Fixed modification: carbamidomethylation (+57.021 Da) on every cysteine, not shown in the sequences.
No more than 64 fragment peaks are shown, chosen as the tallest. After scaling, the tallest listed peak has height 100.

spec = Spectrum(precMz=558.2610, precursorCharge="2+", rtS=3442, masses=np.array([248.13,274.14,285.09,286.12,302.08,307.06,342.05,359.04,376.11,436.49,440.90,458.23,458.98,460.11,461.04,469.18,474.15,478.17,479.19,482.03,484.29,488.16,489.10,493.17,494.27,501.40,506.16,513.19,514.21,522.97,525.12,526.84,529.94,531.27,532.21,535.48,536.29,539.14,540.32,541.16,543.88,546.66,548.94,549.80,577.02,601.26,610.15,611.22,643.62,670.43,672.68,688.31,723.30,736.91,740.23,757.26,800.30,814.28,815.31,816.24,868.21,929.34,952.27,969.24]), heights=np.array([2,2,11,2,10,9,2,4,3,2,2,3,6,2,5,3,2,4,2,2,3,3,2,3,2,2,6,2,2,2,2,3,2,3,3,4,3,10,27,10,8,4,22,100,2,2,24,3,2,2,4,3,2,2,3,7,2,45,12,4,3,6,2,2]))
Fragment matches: 248.13: y2 +TK, 376.11: y3 +Q, 539.14: y4 +Y, 610.15: y5 +A, 757.26: y6 +F, 814.28: y7 +G, 929.34: y8 +D, 302.08: b2 +WD, 359.04: b3 +G, 506.16: b4 +F, 868.21: b7 +AYQ, 969.24: b8 +T, 488.16: b4-H2O, 952.27: b8-NH3, 548.94: precursor-H2O(2+), 611.22: y5 iso1, 815.31: y7 iso1
Call: WDGFAYQTK, 99%
Modified residues: none; Elemental formula: C53H70N12O15; Precursor mass error: -0.8 ppm; Cleavages seen: 8 of 8; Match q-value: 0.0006; Species: Escherichia coli; Observed mass: 1114.507 Da; Cleavage: one end was not made by the enzyme; Residues the ladder does not order: none

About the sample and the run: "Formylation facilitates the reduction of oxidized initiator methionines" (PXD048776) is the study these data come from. Species of origin: Escherichia coli. Recorded for this sample: method: C18 nanoLC, Orbitrap Fusion Lumos, positive mode, DDA CID. Digestion of the proteins employed trypsin. Fragmentation was carried out by CID. The fragment scans are low resolution (about ±0.5 m/z).